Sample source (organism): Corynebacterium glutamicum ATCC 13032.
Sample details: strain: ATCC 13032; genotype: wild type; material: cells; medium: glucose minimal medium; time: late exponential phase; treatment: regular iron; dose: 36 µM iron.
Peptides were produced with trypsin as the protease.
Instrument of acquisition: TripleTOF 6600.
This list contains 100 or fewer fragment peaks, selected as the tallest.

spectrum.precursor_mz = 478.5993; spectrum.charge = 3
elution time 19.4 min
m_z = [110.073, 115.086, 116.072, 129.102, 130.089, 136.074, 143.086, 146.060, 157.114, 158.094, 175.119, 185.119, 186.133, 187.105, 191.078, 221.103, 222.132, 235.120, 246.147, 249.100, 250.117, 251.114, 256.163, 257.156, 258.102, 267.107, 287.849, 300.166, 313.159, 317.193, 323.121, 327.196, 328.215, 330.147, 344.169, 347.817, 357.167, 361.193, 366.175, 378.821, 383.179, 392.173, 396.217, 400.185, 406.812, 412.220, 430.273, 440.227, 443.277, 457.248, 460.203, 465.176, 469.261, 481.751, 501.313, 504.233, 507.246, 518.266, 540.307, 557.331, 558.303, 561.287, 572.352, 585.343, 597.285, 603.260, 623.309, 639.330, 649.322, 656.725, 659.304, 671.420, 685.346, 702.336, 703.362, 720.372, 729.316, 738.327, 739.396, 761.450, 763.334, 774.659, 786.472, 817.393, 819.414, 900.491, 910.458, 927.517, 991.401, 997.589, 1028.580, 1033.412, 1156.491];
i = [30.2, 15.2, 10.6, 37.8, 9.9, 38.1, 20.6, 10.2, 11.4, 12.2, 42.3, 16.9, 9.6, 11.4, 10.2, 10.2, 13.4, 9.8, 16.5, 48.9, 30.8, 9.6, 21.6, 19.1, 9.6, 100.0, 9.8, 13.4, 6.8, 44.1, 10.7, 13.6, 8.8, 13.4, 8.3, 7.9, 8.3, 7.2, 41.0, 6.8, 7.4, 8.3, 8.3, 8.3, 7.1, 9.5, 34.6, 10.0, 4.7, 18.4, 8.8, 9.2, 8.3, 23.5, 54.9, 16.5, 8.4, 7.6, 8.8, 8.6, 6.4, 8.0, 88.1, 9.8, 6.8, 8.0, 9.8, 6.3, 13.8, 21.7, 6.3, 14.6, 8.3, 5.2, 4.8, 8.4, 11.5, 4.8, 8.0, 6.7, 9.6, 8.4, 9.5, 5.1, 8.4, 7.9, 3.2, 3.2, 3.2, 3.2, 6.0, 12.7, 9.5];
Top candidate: NYKKNDVAALAAR
Match confidence: 99%
Monoisotopic mass: 1432.7787 Da; Error: -1.8 ppm; Explained intensity: 28%; Backbone bonds with an ion: 8 of 12; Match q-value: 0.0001; Protein: Hypothetical membrane protein (Cgl2210, Q8NNI9); Neutral mass: 1432.776 Da; Order not fixed by the main ion series: N1-K3, N5-D6
Peak assignments: {"immonium Y": 136.074, "y1-NH3": 158.094, "y1": 175.119, "a2": 250.117, "y3-NH3": 300.166, "y3": 317.193, "internal-NDVA": 400.185, "y4": 430.273, "y5": 501.313, "y6": 572.352, "y7": 671.420, "y9": 900.491, "y10": 1028.580}